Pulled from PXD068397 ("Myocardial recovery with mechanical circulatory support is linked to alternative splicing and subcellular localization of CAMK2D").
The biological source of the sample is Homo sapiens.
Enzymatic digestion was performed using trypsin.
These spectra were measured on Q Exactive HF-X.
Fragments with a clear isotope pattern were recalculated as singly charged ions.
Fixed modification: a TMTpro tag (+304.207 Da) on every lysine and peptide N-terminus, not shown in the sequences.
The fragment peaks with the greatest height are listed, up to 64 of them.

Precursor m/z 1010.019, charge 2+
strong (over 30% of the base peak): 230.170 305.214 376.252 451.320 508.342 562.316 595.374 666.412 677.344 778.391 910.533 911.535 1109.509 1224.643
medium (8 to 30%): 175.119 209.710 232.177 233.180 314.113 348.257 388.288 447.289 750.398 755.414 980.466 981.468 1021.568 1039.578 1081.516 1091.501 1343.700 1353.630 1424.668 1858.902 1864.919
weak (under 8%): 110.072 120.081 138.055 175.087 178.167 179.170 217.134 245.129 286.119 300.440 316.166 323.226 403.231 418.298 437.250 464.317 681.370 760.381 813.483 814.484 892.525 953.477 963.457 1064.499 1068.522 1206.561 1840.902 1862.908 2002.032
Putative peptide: AADDTW(+15.99)EPFASGK
How sure: 0.90
Runners-up: none close
Molecular formula: C78[13C]14H137N17[15N]4O29; Calculated mass: 2018.0242 Da; Intensity explained: 68%; Bonds covered: 12 of 12; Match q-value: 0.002; Protein: Transthyretin (TTR, P02766); Position in protein: 56-68; Order not shown by the fragments: none
Fragment matches: immonium F 120.081; int. PF-CO 217.134; int. PF 245.129; intact tag 305.214; int. PFA 316.166; a1 348.257; b1 376.252; b2 447.289; y1 451.320; y2 508.342; b3 562.316; y3 595.374; y4 666.412; b4 677.344; a5 750.398; b5-H2O 760.381; b5 778.391; y5 813.483; y6-H2O 892.525; y6 910.533; b6 980.466; b6 13C 981.468; y7-H2O 1021.568; y7 1039.578; a7 1081.516; b7-H2O 1091.501; b7 1109.509; b8 1206.561; b9 1353.630; b10 1424.668